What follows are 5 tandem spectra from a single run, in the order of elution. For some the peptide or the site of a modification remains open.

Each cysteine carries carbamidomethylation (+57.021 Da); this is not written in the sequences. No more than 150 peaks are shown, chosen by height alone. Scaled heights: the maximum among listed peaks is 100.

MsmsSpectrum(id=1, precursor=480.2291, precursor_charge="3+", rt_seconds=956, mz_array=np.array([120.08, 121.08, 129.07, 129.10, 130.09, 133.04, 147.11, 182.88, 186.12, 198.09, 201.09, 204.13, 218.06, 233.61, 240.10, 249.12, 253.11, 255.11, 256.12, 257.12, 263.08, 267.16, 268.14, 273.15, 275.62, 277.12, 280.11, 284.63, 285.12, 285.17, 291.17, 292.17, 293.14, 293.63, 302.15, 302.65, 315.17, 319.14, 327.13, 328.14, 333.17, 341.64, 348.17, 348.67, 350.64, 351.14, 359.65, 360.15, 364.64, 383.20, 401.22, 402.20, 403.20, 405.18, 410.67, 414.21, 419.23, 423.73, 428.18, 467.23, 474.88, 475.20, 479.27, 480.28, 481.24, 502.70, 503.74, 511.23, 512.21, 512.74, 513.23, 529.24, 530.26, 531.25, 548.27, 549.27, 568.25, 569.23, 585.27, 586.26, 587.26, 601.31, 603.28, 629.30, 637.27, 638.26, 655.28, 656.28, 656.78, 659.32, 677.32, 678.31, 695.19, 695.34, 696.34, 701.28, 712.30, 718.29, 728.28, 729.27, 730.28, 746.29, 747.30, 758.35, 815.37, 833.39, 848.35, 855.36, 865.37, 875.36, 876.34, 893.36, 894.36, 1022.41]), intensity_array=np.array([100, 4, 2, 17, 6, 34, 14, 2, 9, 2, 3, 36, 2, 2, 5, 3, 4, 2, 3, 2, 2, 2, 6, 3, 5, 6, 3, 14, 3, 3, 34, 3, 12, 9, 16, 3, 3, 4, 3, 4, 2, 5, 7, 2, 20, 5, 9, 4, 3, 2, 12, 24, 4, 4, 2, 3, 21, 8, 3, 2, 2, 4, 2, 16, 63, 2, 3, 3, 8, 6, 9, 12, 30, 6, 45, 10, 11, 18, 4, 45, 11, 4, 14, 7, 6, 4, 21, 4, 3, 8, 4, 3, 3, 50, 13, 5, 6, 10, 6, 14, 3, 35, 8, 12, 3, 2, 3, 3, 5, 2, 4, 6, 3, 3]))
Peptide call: not identified
A peptide near this m/z would explain some peaks: QRENGCFEQSGK, charge 3, m/z 480.55; its peaks: 147.11 (y1) | 204.13 (y2) | 285.17 (b2) | 291.17 (y3) | 414.21 (b3) | 419.23 (y4) | 548.27 (y5) | 585.27 (b5) | 695.34 (y6)

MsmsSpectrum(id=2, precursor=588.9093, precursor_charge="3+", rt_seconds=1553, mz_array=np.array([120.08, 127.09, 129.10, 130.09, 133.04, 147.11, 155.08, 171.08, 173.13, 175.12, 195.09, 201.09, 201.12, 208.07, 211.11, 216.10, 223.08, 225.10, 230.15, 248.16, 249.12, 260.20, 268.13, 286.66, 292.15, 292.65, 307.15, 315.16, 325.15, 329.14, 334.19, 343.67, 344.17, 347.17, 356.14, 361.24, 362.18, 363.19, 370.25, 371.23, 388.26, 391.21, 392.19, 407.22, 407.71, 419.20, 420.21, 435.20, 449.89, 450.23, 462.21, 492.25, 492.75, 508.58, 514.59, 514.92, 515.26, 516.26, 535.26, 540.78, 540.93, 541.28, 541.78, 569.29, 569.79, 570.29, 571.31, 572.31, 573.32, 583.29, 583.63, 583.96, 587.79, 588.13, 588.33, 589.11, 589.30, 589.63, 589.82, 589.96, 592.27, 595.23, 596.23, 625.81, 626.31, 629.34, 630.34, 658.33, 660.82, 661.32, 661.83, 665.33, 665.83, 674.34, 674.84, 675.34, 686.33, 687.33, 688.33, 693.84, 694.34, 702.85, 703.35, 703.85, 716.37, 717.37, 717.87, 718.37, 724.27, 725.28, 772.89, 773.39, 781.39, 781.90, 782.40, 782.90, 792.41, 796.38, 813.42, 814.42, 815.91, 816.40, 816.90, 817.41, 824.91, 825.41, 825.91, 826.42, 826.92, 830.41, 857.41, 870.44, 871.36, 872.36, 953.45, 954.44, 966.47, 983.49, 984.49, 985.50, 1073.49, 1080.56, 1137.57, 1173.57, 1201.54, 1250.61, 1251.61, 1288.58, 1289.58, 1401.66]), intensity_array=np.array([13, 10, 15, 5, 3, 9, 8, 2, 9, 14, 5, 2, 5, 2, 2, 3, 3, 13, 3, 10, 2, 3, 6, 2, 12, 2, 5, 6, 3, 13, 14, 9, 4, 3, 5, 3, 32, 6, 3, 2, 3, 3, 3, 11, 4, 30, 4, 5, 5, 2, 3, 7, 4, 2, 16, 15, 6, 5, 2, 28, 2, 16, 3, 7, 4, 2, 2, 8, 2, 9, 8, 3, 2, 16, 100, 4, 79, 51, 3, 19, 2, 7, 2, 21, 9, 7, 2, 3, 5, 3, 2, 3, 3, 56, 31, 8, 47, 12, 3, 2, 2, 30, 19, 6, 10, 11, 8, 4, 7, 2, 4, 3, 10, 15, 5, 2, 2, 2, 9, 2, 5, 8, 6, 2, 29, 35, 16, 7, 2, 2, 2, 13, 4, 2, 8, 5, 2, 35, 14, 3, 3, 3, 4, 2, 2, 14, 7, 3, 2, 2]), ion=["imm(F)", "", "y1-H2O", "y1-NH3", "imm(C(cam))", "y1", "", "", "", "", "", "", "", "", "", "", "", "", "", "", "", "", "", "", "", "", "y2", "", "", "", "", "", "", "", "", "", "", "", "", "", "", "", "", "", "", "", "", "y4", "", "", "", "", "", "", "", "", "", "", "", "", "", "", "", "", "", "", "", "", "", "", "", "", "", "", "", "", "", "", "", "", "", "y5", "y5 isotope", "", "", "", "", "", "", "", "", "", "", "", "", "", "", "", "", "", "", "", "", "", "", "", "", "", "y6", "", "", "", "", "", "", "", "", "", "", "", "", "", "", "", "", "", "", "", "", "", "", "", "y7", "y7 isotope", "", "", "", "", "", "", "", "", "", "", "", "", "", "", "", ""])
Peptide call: KCFEGNGTFECGACK
Confidence in the match: 80%

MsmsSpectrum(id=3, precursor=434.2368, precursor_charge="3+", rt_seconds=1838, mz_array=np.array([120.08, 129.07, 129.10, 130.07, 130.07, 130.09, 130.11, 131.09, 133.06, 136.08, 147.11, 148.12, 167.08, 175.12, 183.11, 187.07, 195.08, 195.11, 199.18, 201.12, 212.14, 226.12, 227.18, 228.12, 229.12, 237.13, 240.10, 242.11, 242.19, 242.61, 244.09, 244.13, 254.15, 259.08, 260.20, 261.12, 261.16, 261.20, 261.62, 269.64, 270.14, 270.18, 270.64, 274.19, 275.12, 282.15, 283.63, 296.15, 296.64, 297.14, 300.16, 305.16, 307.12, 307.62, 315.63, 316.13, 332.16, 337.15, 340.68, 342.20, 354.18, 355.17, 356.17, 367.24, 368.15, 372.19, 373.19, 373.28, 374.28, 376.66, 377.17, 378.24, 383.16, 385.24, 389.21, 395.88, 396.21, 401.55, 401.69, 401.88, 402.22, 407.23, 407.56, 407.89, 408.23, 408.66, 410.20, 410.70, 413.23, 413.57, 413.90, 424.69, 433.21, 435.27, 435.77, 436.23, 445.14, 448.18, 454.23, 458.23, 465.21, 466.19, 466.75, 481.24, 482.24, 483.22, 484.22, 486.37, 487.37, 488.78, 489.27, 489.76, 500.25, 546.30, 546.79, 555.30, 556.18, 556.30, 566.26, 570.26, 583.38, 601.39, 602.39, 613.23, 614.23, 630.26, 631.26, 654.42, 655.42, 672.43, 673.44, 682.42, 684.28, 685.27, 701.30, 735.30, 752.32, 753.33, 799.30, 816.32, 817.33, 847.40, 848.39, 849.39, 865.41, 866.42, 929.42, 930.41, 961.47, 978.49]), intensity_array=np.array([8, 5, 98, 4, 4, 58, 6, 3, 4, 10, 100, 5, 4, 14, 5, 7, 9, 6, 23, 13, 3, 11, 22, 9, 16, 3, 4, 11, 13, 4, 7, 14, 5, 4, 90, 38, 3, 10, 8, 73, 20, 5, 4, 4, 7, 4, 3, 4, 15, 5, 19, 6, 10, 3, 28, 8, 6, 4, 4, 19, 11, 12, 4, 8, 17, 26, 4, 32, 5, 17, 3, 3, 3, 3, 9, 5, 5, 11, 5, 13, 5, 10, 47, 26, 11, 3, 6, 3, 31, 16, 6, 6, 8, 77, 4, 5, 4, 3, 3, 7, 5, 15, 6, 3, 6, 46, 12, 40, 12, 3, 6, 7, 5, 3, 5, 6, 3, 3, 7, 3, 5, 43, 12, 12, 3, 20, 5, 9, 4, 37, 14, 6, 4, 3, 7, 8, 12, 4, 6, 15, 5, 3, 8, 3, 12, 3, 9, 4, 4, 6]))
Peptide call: unknown

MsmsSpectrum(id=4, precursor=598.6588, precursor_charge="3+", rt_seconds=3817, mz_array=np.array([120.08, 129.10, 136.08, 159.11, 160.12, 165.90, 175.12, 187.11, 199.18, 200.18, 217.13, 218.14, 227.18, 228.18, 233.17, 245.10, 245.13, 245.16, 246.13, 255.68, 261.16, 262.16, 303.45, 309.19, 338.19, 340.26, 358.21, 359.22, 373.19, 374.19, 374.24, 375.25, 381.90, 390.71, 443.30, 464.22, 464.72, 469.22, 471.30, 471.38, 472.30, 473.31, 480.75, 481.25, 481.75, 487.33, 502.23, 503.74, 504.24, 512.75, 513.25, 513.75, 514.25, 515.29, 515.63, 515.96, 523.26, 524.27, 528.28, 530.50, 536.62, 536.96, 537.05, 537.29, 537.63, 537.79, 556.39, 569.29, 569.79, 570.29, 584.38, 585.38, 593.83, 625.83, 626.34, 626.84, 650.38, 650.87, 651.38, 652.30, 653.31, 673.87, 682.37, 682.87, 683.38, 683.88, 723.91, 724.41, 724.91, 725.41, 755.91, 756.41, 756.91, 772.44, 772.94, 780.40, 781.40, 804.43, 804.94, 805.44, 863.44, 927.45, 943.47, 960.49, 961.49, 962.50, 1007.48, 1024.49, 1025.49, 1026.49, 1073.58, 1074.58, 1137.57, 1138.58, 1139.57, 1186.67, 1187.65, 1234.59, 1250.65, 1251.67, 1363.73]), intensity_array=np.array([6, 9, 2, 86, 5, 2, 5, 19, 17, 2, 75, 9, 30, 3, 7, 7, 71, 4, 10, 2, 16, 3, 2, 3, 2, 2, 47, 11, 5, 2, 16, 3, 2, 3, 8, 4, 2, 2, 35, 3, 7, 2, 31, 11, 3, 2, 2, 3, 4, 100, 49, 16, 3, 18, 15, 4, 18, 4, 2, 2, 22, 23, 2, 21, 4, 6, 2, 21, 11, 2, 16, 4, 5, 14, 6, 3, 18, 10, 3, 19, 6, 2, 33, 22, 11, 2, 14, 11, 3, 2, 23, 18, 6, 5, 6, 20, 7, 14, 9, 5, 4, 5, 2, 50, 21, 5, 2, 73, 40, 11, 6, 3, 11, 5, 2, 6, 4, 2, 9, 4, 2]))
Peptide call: unknown

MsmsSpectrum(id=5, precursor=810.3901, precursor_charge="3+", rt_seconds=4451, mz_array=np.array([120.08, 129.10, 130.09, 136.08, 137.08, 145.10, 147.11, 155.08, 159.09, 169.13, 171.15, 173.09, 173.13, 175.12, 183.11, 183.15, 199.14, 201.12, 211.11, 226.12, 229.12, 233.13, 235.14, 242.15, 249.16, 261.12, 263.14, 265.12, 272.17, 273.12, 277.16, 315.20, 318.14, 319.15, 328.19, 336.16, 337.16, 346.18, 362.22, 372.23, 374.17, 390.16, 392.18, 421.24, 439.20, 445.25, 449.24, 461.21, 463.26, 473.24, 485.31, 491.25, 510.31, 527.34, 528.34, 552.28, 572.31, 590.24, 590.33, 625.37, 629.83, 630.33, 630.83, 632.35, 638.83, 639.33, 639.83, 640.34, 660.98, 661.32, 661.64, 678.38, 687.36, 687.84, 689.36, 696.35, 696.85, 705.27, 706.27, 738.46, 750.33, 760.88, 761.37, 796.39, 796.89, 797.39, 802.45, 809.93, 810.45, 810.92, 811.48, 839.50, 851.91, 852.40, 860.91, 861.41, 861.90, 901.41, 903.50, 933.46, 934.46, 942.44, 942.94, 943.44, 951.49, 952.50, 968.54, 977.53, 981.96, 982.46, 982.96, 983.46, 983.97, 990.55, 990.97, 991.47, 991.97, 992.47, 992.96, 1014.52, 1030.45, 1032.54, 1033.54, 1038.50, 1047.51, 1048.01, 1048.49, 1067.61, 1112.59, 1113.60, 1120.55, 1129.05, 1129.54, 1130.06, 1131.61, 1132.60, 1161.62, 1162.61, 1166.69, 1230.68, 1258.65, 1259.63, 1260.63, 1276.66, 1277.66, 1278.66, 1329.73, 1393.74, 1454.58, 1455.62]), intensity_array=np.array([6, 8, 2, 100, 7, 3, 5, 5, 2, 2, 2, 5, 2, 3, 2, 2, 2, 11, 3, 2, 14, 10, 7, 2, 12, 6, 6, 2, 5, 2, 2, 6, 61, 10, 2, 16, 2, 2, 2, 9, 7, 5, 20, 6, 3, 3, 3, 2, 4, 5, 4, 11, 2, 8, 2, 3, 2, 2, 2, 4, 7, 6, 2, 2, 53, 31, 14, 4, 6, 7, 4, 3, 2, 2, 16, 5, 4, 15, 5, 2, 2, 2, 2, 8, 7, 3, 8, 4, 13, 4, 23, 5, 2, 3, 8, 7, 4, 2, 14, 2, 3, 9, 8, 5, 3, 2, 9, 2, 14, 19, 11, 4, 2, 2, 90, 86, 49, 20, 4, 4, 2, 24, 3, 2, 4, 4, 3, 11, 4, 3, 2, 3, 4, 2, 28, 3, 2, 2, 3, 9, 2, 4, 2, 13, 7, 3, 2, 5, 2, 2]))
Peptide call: no peptide assigned

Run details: Sample origin: Dicentrarchus labrax. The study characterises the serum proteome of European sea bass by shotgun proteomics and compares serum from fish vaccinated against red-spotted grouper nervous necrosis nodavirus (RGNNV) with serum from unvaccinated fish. Recorded for this sample: material: blood serum. Proteolytic enzyme: trypsin. The data come from Orbitrap Exploris 480.